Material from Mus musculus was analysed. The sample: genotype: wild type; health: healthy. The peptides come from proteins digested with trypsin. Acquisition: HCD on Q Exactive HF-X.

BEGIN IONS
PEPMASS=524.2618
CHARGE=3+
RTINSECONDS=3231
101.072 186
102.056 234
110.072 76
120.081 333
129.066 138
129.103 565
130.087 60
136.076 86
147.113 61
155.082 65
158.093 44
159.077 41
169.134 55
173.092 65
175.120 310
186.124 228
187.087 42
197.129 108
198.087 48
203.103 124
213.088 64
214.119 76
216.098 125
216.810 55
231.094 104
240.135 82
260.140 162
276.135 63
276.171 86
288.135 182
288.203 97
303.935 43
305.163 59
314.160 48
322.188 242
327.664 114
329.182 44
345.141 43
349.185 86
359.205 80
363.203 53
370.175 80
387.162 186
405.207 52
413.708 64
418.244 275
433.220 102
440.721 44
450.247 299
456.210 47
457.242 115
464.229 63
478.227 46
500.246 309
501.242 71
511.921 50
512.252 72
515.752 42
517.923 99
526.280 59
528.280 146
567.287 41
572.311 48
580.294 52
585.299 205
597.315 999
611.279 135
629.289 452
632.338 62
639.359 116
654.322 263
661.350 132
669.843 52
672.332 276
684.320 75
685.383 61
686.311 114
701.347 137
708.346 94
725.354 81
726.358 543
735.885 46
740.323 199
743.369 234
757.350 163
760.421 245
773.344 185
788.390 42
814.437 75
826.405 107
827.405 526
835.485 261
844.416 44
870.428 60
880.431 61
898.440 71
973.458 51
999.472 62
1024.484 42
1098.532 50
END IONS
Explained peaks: {"175.120": "y1", "276.171": "y2", "418.244": "y4", "216.098": "b2", "526.280": "b5", "597.315": "b6", "158.093": "y1-NH3", "826.405": "y9-NH3", "413.708": "y9-NH3²⁺", "669.843": "y14-NH3²⁺", "726.358": "y15-H2O²⁺", "198.087": "b2-H2O", "580.294": "b6-NH3", "214.119": "internal-AAA", "240.135": "internal-PAA"}
First choice: TNRGPAMPAAADAATR [75%]
Observed mass: 1569.764 Da